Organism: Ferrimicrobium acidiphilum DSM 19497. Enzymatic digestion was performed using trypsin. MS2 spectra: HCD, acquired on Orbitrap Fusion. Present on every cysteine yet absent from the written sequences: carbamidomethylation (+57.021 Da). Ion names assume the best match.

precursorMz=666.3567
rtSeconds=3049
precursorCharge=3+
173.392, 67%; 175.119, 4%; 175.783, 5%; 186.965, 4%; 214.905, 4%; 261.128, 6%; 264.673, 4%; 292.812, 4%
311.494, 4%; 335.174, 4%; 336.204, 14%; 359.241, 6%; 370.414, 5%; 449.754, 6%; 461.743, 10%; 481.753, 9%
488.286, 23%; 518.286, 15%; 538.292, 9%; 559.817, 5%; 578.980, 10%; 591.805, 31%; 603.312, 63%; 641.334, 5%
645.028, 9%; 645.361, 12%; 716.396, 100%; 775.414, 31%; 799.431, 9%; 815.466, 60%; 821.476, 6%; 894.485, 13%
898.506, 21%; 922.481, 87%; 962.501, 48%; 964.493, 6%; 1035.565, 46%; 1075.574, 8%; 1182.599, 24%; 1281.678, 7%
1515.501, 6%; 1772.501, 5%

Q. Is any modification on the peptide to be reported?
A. Yes, list oxidation on M11.

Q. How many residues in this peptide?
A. The peptide is 18 residues long.

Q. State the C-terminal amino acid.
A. Arginine, R.

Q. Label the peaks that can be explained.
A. 716.396: y(6) | 922.481: b(9) | 603.312: y(5) | 815.466: y(7) | 962.501: y(8) | 1035.565: b(10) | 775.414: b(8) | 591.805: b(11)(2+) | 1182.599: b(11) | 488.286: y(4) | 898.506: y(8)-64 | 518.286: b(10)(2+) | 336.204: b(3) | 894.485: a(9) | 645.361: p-64(3+) 13C | 461.743: b(9)(2+) | 481.753: y(8)(2+) | 538.292: y(9)(2+) | 645.028: p-64(3+) | 1075.574: y(9) | 1281.678: b(12) | 261.128: int(LM(+15.99)) | 359.241: y(3) | 449.754: y(8)-64(2+) | 641.334: b(12)(2+) | 175.119: y(1)

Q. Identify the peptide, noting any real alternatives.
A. VVHPVDAGFLM(+15.99)VLDEALR
Confidence: 99%

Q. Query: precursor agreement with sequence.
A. The error is +1.5 ppm relative to the theoretical m/z of 666.3557.

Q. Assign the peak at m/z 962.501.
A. m/z 962.501 = y(8); the last 8 residues (MVLDEALR), charge 1+.